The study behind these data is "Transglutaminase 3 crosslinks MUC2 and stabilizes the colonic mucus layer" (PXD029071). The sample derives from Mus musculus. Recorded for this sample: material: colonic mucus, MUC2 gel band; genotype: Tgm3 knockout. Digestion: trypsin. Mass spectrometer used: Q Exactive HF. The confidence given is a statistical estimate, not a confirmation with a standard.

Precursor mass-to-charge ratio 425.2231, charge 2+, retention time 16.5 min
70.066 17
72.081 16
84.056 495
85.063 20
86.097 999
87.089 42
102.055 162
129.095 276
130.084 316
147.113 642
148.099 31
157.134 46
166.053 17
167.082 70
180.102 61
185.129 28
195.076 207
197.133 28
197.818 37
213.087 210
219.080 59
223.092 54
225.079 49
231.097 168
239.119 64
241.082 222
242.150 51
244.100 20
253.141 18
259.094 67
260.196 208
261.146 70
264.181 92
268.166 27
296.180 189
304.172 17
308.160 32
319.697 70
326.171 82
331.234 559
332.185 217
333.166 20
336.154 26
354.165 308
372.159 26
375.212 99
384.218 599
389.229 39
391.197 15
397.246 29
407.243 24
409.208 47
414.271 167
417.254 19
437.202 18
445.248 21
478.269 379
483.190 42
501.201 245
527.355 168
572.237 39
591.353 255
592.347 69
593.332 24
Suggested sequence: EEIM[+15.9949]ALK (toss-up); or EELM[+15.9949]ALK (toss-up)
These differ only by I and L, which have the same mass.
Neutral mass: 848.432 Da
Marked peaks under the best match: 86.097 immonium L/I; 147.113 y(1); 331.234 y(3); 478.269 y(4); 130.084 y(1)-NH3; 354.165 b(3)-H2O; 591.353 y(5); 501.201 b(4)-H2O; 241.082 b(2)-H2O; 260.196 y(2); 296.180 y(5)(2+); 231.097 a(2); 527.355 y(5)-CH4SO; 414.271 y(4)-CH4SO; 102.055 a(1); 264.181 y(5)-CH4SO(2+); 259.094 b(2); 219.080 internal-M[+15.9949]A; 157.134 internal-AL-CO; 572.237 b(5)-H2O; 185.129 internal-AL; 445.248 internal-IM[+15.9949]AL